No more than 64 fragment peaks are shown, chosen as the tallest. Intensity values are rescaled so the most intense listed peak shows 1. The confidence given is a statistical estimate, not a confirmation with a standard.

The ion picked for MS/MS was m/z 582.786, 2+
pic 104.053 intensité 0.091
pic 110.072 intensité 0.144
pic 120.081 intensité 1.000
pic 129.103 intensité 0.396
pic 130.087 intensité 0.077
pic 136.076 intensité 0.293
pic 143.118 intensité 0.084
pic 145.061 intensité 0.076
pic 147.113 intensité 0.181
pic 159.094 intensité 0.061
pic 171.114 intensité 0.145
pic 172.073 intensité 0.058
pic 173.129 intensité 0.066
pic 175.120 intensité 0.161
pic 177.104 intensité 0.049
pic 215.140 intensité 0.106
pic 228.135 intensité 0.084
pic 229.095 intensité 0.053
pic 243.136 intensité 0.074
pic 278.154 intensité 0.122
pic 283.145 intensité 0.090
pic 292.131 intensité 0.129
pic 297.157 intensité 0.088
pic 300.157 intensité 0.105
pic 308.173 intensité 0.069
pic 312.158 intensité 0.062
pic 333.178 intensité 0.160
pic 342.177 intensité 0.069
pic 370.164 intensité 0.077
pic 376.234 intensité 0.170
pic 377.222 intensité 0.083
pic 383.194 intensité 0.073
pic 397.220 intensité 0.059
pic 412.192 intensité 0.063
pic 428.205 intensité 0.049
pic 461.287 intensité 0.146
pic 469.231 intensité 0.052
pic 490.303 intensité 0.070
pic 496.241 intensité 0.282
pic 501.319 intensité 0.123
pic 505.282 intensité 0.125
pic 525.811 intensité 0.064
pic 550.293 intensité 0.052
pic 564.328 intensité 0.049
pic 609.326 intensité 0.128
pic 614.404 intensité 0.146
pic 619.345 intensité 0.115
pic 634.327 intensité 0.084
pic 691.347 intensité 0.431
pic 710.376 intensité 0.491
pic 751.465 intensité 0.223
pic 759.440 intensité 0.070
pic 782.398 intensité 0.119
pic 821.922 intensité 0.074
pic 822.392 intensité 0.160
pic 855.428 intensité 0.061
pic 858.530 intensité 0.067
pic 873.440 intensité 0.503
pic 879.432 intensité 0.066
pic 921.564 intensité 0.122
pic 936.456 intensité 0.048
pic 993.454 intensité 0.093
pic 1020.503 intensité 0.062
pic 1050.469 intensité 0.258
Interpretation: SGFYTIYGEK - 99%
Modifications: none
Formula: C55H77N11O17
Monoisotopic mass: 1163.5499 Da
Explained intensity: 43%
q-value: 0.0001
From protein: Conserved hypothetical archaeal protein (MMP0344, Q6M0C7)
Protein positions: 190-199
Order not shown by the fragments: S1-G2, G8-E9
Peak labels:
* 147.113 = y1+
* 333.178 = y3+
* 496.241 = y4+
* 609.326 = y5+
* 710.376 = y6+
* 873.440 = y7+
* 1020.503 = y8+
* 145.061 = b2+
* 292.131 = b3+
* 129.103 = y1-H2O+
* 130.087 = y1-NH3+
* 855.428 = y7-H2O+
* 120.081 = imm. F
* 136.076 = imm. Y

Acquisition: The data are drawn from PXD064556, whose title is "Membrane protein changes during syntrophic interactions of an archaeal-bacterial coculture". Organisms in this study: Nitratidesulfovibrio vulgaris str. Hildenborough and Methanococcus maripaludis S2. The sample: material: whole cells; medium: CCMA medium, anaerobic, 37 °C; time: stationary phase. The peptides come from proteins digested with trypsin. Fragmentation was carried out by HCD, with Orbitrap Exploris 480 as the instrument.